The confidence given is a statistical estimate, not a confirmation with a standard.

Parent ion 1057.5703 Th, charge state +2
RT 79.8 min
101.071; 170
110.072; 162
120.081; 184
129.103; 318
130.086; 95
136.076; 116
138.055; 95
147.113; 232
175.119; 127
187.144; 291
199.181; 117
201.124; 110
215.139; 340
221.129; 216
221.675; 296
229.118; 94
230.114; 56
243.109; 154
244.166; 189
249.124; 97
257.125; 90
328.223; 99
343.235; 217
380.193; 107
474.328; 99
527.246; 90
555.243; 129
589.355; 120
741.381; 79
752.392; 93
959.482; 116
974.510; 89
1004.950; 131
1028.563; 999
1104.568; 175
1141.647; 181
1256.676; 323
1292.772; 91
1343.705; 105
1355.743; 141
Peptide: TILSNQTVDIPENVDITLK via the M+1 peak [0.50]; TILSN(deam)QTVDIPENVDITLK [0.25]; TILSNQ(deam)TVDIPENVDITLK [0.15]
From protein: Large ribosomal subunit protein uL6 (RPL9, P32969) | Location: 3-21 | Protein's organism: Homo sapiens | Neutral mass: 2113.126 Da (M+1 peak)
Peak annotations for the leading candidate:
101.071; 170 <immonium Q>
110.072; 162 <?>
120.081; 184 <?>
129.103; 318 <y1-H2O+>
130.086; 95 <y1-NH3+>
136.076; 116 <?>
138.055; 95 <?>
147.113; 232 <y1+>
175.119; 127 <?>
187.144; 291 <a2+>
199.181; 117 <?>
201.124; 110 <int(LS)>
215.139; 340 <b2+>
221.129; 216 <?>
221.675; 296 <?>
229.118; 94 <int(DI)>
230.114; 56 <int(QT)>
243.109; 154 <int(NQ)>
244.166; 189 <?>
249.124; 97 <?>
257.125; 90 <?>
328.223; 99 <b3+>
343.235; 217 <y3-H2O+>
380.193; 107 <?>
474.328; 99 <y4+>
527.246; 90 <?>
555.243; 129 <int(PENVD)>
589.355; 120 <y5+>
741.381; 79 <b7-NH3+>
752.392; 93 <?>
959.482; 116 <?>
974.510; 89 <?>
1004.950; 131 <?>
1028.563; 999 <y9+>
1104.568; 175 <?>
1141.647; 181 <y10+>
1256.676; 323 <y11+>
1292.772; 91 <?>
1343.705; 105 <?>
1355.743; 141 <y12+>

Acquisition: Source organism: Homo sapiens. Sample details: material: kidney tissue; method: LC-MS/MS, Q Exactive HF. Digest: trypsin. The experiment used HCD for fragmentation.